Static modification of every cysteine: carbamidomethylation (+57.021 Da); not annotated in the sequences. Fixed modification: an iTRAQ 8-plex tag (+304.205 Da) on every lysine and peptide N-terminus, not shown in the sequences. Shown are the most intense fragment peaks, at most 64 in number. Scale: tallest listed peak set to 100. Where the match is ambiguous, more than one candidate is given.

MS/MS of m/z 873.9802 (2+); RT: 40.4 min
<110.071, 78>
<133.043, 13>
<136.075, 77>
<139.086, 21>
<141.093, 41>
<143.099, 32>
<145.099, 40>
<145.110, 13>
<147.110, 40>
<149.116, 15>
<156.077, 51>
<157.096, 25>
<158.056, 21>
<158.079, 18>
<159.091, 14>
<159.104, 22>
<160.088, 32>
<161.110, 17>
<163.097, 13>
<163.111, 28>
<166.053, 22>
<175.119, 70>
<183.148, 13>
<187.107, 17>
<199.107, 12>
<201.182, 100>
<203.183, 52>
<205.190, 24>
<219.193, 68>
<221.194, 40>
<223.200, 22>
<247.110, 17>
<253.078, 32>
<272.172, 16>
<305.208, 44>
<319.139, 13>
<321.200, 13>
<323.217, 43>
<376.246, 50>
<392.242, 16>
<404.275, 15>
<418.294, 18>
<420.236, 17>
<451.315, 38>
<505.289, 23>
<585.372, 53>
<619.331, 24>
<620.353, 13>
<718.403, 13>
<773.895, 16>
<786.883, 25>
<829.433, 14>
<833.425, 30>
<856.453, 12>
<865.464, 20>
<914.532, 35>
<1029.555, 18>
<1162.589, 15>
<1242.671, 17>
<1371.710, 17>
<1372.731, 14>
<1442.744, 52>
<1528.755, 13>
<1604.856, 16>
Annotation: {"y1": 175.12, "b1": 376.25, "b2": 505.29, "y5": 585.37, "b3": 619.33, "b4": 718.40, "b5": 833.43, "p-NH3 2+": 865.46, "y8": 914.53, "y9": 1029.56, "b8": 1162.59, "y11": 1242.67, "y12": 1371.71, "b10": 1372.73}
Sequence: AENVDLSEPILSR
Posterior probability: 99%
Formula: C68[13C]7H127N20[15N]O26
Calculated mass: 1745.9466 Da
Neutral mass: 1745.946 Da
Residues whose order the peaks leave open: L6-E8, P9-I10, L11-S12

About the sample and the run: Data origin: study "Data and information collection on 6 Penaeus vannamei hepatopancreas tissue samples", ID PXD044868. Source organism: Penaeus vannamei. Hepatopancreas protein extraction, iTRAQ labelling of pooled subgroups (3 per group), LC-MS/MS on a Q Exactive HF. Recorded for this sample: material: hepatopancreas; treatment: white spot syndrome virus infection; time: 12 h post infection. Proteolysis: trypsin. MS/MS acquired on Q Exactive HF.